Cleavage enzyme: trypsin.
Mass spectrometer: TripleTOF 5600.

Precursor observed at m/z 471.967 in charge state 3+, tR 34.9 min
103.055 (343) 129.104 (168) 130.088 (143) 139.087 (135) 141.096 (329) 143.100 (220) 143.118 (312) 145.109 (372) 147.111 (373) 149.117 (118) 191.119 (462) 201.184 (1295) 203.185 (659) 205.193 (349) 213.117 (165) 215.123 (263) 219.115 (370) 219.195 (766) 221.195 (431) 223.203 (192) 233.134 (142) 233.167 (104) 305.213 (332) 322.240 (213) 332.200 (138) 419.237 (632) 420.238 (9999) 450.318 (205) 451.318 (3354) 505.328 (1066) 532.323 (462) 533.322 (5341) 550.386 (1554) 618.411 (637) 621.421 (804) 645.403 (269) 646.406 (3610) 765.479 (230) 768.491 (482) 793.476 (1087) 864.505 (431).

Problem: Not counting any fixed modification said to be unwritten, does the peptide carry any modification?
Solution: Yes, this peptide has an iTRAQ 8-plex tag on the N-terminus and an iTRAQ 8-plex tag on K7.

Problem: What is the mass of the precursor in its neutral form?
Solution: In daltons, 1412.879, from (m/z − 1.00728) × 3.

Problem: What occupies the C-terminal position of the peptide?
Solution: Lysine, K.

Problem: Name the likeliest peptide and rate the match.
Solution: {"(+304.21)-DIIFAVK(+304.21)": "high"}

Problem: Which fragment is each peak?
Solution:
451.32 y1 +K(+304.21)
550.39 y2 +V
621.42 y3 +A
768.49 y4 +F
420.24 b1 +(+304.21)-D
533.32 b2 +I
646.41 b3 +I
793.48 b4 +F
864.51 b5 +A
505.33 a2
618.41 a3
765.48 a4
305.21 whole tag